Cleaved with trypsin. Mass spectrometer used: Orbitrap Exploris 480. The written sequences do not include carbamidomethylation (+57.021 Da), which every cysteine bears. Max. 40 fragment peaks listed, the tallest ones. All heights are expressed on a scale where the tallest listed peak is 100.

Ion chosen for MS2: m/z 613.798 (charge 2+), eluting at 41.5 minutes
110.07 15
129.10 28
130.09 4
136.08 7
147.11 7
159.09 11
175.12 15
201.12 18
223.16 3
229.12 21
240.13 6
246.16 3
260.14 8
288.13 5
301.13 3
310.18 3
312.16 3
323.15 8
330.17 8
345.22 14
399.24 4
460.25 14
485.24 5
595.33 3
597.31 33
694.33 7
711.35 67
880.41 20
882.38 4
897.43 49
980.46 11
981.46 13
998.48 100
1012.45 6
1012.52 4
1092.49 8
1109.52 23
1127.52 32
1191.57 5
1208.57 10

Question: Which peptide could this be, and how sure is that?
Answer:
* VETWNHDVAR, 0.99

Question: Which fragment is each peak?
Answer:
110.07 H immonium
159.09 W immonium
175.12 y1
201.12 a2
229.12 b2
246.16 y2
260.14 internal TW-CO
288.13 internal TW
301.13 internal WN
312.16 b3-H2O
330.17 b3
345.22 y3
460.25 y4
597.31 y5
694.33 y6-NH3
711.35 y6
880.41 y7-NH3
882.38 b7
897.43 y7
998.48 y8
1109.52 y9-H2O
1127.52 y9

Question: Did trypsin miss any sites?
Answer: Count: 0.

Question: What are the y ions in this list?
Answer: y1, y2, y3, y4, y5, y6, y7, y8 and y9.

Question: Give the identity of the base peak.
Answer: Ion y8 is the peak at m/z 998.48: the last 8 residues (TWNHDVAR), charge 1+.